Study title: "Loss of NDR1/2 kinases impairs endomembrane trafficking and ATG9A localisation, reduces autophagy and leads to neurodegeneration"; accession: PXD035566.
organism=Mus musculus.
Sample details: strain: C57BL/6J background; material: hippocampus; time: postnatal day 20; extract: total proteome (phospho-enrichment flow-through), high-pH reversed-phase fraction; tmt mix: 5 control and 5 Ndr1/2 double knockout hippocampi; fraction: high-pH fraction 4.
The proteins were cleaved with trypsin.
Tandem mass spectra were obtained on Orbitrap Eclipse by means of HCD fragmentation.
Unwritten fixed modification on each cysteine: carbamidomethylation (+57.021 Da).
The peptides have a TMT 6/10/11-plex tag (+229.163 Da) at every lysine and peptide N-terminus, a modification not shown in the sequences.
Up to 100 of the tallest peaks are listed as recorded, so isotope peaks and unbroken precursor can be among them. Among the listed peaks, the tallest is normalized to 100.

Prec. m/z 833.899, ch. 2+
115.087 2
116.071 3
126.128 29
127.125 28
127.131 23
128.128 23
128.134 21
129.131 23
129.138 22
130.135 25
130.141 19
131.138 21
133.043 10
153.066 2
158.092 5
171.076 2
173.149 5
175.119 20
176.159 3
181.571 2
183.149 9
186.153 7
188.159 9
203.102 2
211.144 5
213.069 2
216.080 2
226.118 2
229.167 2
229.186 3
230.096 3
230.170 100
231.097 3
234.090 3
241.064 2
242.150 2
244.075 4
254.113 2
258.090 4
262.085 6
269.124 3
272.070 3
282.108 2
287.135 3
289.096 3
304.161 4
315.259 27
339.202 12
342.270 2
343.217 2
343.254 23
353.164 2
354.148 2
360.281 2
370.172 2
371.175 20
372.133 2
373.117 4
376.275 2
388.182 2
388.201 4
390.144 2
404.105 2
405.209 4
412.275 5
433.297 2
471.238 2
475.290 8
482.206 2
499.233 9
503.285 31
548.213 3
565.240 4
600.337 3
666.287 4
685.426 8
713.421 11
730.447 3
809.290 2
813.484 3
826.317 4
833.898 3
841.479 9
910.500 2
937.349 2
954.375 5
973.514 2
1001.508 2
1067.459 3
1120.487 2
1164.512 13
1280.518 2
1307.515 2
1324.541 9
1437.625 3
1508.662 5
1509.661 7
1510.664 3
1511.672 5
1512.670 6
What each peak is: {"175.119": "y1 +R", "304.161": "y2 +E", "405.209": "y3 +T", "565.240": "y4 +C", "666.287": "y5 +T", "826.317": "y6 +C", "954.375": "y7 +Q", "1067.459": "y8 +L", "1164.512": "y9 +P", "1324.541": "y10 +C", "343.254": "b1 +I", "503.285": "b2 +C", "600.337": "b3 +P", "713.421": "b4 +L", "841.479": "b5 +Q", "1001.508": "b6 +C", "158.092": "y1-17", "287.135": "y2-17", "388.182": "y3-17", "548.213": "y4-17", "809.290": "y6-17", "937.349": "y7-17", "1307.515": "y10-17", "315.259": "a1", "475.290": "a2", "685.426": "a4", "813.484": "a5", "973.514": "a6", "833.898": "p^2+", "339.202": "internal-PLQ", "371.175": "internal-CPL", "372.133": "internal-QCT-18", "390.144": "internal-QCT", "499.233": "internal-CPLQ", "133.043": "imm(C(cam))", "230.170": "tag ion", "126.128": "reporter", "127.125": "reporter", "127.131": "reporter", "128.128": "reporter", "128.134": "reporter", "129.131": "reporter", "129.138": "reporter", "130.135": "reporter", "130.141": "reporter", "131.138": "reporter"}
Hits:
1. ICPLQCTCTER [secure, 99%]
Cleavages seen: 10 of 10; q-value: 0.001; Protein: Oligodendrocyte-myelin glycoprotein (Omg, Q63912); Specificity: one end was not made by the enzyme; Residues the ladder does not order: none